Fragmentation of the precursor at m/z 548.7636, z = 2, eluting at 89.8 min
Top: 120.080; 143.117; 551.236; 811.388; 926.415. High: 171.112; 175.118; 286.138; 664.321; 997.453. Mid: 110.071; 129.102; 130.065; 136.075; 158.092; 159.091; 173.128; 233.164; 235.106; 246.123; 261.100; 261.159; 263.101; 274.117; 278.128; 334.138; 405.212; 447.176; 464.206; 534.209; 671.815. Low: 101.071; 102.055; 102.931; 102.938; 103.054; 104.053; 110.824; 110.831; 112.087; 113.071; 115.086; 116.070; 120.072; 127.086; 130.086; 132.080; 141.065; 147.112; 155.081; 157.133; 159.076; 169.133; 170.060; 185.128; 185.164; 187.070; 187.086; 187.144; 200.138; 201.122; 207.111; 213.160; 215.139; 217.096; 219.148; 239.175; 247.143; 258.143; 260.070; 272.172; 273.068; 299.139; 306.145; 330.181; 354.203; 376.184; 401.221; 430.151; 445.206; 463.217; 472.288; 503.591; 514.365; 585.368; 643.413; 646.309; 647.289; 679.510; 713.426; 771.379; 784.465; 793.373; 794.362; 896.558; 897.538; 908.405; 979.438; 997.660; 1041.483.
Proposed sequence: VADFLSWCR
Probability correct: 0.99
Formula: C50H73N13O13S
Mass error: -4.1 ppm
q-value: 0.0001
Protein match: ADP-ribosyl cyclase/cyclic ADP-ribose hydrolase 2 (BST1, Q10588)
Protein positions: 137-145
Species: Homo sapiens
Neutral mass: 1095.513 Da
Order taken from the database: none
Interpreted peaks:
- 175.118: y1
- 278.128: y2
- 464.206: y3
- 551.236: y4
- 664.321: y5
- 811.388: y6
- 926.415: y7
- 997.453: y8
- 171.112: b2
- 286.138: b3
- 158.092: y1-NH3
- 261.100: y2-NH3
- 447.176: y3-NH3
- 534.209: y4-NH3
- 646.309: y5-H2O
- 647.289: y5-NH3
- 793.373: y6-H2O
- 794.362: y6-NH3
- 908.405: y7-H2O
- 979.438: y8-H2O
- 143.117: a2
- 258.143: a3
- 159.076: int. AD-CO
- 173.128: int. LS-CO
- 187.070: int. AD
- 201.122: int. LS
- 233.164: int. FL-CO
- 235.106: int. DF-CO
- 246.123: int. SW-CO
- 261.159: int. FL
- 263.101: int. DF
- 274.117: int. SW
- 334.138: int. ADF
- 376.184: int. DFL
- 463.217: int. DFLS
- 112.087: immonium R-NH3
- 120.080: immonium F
- 159.091: immonium W

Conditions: The study covers Mycobacterium tuberculosis and Homo sapiens. Sample conditions: extract: FASP tryptic digest. The enzyme used for digestion was trypsin. Instrument = Q Exactive; fragmentation = HCD.